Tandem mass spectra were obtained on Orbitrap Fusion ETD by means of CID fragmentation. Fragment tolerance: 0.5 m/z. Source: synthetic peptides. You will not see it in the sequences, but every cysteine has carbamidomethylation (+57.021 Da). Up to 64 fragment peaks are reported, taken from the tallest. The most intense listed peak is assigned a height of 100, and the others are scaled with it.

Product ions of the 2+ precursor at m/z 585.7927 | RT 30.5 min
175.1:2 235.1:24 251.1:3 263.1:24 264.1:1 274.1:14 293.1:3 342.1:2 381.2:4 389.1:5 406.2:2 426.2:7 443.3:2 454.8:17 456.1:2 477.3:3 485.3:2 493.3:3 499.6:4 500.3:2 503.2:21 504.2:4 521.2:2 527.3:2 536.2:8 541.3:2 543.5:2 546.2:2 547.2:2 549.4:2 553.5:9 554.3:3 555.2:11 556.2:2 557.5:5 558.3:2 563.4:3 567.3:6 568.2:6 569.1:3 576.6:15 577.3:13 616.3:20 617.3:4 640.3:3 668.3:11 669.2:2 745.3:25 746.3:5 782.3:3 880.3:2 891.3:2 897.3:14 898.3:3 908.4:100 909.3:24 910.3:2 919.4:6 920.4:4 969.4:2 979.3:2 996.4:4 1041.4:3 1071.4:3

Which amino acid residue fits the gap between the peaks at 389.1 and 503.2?
Peak-to-peak difference 114.1; matches asparagine (N), residue mass 114.0.

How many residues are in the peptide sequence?
Residue count: 9.

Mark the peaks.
{"908.4": "y(7)", "745.3": "y(6)", "235.1": "a(2)", "909.3": "y(7) iso1", "263.1": "b(2)", "503.2": "y(4)", "616.3": "y(5)", "454.8": "y(7)(2+)", "576.6": "prec-18(2+)", "274.1": "y(2)", "897.3": "b(7)", "668.3": "b(5)", "555.2": "b(4)", "536.2": "y(8)(2+)", "426.2": "b(3)", "389.1": "y(3)", "746.3": "y(6) iso1", "617.3": "y(5) iso1", "996.4": "b(8)", "504.2": "y(4) iso1", "782.3": "b(6)", "640.3": "a(5)", "898.3": "b(7) iso1", "1071.4": "y(8)", "556.2": "b(4) iso1", "979.3": "b(8)-17", "175.1": "y(1)", "669.2": "b(5) iso1", "880.3": "b(7)-17"}

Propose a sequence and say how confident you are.
1. VYYELNDVR - very strong